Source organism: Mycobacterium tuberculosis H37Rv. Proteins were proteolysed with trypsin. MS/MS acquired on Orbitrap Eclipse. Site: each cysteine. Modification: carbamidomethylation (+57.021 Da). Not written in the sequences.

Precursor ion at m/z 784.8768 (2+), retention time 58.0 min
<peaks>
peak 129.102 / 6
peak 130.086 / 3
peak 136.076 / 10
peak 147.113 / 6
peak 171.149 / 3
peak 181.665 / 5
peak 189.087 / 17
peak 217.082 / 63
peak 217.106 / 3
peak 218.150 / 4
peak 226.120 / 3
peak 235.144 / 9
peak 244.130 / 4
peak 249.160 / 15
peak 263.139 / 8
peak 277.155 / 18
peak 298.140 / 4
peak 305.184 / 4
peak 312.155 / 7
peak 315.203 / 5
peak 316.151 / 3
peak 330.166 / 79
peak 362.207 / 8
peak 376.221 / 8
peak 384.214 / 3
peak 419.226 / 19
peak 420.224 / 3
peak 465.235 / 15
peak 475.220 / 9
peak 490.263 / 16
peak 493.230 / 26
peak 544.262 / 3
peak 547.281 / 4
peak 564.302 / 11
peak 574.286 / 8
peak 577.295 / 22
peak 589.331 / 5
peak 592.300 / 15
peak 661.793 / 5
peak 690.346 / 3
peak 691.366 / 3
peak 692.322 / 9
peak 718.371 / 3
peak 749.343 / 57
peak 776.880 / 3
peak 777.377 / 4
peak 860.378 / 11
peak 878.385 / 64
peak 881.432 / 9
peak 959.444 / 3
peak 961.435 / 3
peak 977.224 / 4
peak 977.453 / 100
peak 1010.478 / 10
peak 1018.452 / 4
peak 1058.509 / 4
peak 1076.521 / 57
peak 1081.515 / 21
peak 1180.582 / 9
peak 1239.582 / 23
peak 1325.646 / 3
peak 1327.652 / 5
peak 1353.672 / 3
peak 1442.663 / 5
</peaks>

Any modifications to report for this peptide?
None.

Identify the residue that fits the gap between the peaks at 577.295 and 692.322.
For a gap of 115.027, the match is aspartate (D), with residue mass 115.027.

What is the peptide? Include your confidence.
SELYVVEGDSAGGSAK
Confidence: 99%
Other possibilities: -

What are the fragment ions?
977.453 → y11
330.166 → b3
878.385 → y10
217.082 → b2
749.343 → y9
1076.521 → y12
493.230 → b4
1239.582 → y13
577.295 → y7
419.226 → y5
277.155 → internal-LY
189.087 → a2
490.263 → y6
465.235 → a4
249.160 → internal-LY-CO
592.300 → b5
860.378 → y10-H2O
564.302 → a5
136.076 → Y immonium
692.322 → y8
235.144 → internal-YV-CO
475.220 → b4-H2O
263.139 → internal-YV
574.286 → b5-H2O
362.207 → y4
376.221 → internal-LYV
312.155 → b3-H2O
147.113 → y1
129.102 → y1-H2O
1058.509 → y12-H2O
218.150 → y2
305.184 → y3
691.366 → b6
130.086 → y1-NH3
959.444 → y11-H2O

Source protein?
DNA gyrase subunit B (gyrB, P9WG45), residues 453 to 468.